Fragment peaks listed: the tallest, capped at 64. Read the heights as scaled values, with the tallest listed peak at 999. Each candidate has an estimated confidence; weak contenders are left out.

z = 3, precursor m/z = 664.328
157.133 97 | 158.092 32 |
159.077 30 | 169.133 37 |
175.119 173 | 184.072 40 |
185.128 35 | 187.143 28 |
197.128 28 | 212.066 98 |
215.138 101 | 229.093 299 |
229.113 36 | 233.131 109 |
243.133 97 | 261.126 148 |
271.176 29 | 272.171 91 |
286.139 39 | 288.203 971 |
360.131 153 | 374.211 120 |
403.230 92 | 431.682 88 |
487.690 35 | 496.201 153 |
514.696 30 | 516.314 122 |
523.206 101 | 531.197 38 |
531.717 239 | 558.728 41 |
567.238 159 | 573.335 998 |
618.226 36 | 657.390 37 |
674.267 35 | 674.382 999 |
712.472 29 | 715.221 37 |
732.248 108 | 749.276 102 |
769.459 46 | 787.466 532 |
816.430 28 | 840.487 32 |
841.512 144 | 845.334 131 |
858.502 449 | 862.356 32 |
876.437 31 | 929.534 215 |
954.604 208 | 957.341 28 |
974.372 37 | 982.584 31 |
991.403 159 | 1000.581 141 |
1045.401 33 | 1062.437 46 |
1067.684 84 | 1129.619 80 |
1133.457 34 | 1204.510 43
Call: NNMGNSMLEAAALTGLDLR, 0.99
Modified residues: none
Elemental formula: C81H139N25O29S2
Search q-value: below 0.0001
Protein: Ornithine carbamoyltransferase (argI, Q8XCB8)
Taxon: Escherichia coli
Neutral mass: 1989.962 Da
Stretches of unproven order: G4-N5
Fragment ions:
int AL-CO 157.133
y(1)-NH3 158.092
int TG 159.077
y(1) 175.119
int AL 185.128
int LT-CO 187.143
int LT-H2O 197.128
b(2)-NH3 212.066
int LT 215.138
b(2) 229.093
int LE 243.133
y(2)-NH3 271.176
int GLD 286.139
y(2) 288.203
b(3) 360.131
y(3) 403.230
y(4) 516.314
b(5) 531.197
y(5) 573.335
b(6) 618.226
y(6) 674.382
b(7)-NH3 732.248
b(7) 749.276
y(7)-H2O 769.459
y(7) 787.466
y(16)^2+ 816.430
y(8)-H2O 840.487
b(8)-NH3 845.334
y(8) 858.502
b(8) 862.356
y(9) 929.534
b(9)-NH3 974.372
b(9) 991.403
y(10) 1000.581
b(10)-NH3 1045.401
b(10) 1062.437
y(11) 1129.619
b(11) 1133.457
b(12) 1204.510

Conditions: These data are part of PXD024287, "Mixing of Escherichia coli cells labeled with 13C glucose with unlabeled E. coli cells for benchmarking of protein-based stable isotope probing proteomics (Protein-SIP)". Organism: Escherichia coli. Sample conditions: strain: K-12; material: cell pellet; medium: M9 minimal medium with glucose. Peptides were produced with trypsin as the protease. Fragmentation by HCD; spectra measured on Q Exactive Plus.